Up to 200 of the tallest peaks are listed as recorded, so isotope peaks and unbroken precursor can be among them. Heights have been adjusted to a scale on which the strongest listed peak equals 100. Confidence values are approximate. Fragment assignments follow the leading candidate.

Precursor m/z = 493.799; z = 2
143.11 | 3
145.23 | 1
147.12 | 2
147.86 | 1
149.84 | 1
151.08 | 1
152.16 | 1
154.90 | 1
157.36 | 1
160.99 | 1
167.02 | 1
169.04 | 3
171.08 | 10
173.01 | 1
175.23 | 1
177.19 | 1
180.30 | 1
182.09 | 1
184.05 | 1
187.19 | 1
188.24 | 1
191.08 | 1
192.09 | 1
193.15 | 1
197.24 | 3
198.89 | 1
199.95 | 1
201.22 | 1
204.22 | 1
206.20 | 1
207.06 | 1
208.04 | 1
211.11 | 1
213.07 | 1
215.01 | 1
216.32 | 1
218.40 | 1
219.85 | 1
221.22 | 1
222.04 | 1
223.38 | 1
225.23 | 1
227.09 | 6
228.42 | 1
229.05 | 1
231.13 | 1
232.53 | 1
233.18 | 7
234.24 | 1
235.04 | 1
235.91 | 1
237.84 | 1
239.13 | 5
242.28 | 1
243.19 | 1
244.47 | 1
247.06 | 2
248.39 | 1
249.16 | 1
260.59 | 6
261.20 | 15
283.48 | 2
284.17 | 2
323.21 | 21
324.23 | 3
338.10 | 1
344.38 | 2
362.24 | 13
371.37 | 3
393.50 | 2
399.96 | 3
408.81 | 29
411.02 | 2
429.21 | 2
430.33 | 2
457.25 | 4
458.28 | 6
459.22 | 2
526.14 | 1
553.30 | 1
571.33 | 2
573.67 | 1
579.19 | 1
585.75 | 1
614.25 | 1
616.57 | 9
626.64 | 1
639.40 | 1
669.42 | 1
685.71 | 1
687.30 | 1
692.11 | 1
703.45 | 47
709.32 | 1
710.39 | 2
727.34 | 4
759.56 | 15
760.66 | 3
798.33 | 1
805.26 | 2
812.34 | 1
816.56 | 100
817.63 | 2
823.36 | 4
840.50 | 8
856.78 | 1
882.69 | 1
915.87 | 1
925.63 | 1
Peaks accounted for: y5 616.57 | y6 +S 703.45 | y7 +I 816.56 | y7²⁺ 408.81 | y8²⁺ +V 458.28 | b2 +AV 171.08 | b3 +I 284.17 | b4 +S 371.37 | b7 +NEI 727.34 | b8 +L 840.50 | b7-NH3 710.39 | a2 143.11 | a5 457.25 | y7 iso1 817.63
Candidate: AVISNEILK - 99%
Modified residues: none | Chemical formula: C44H79N11O14 | Monoisotopic mass: 985.5808 Da | Intensity explained: 59% | Backbone bonds with an ion: 6 of 8 | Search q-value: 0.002 | Protein's organism: Bacillus subtilis | Neutral mass: 985.583 Da | Order not shown by the fragments: N5-I7

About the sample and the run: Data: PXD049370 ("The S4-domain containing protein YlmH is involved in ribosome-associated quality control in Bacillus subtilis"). The origin of the sample is Bacillus subtilis subsp. subtilis str. 168. Sample conditions: strain: 168; material: cells; medium: LB; extract: anti-FLAG affinity pull-down, in-gel tryptic digest. Digest: trypsin. Data were collected on Q Exactive Plus. Fragment m/z values are accurate only to about 0.5.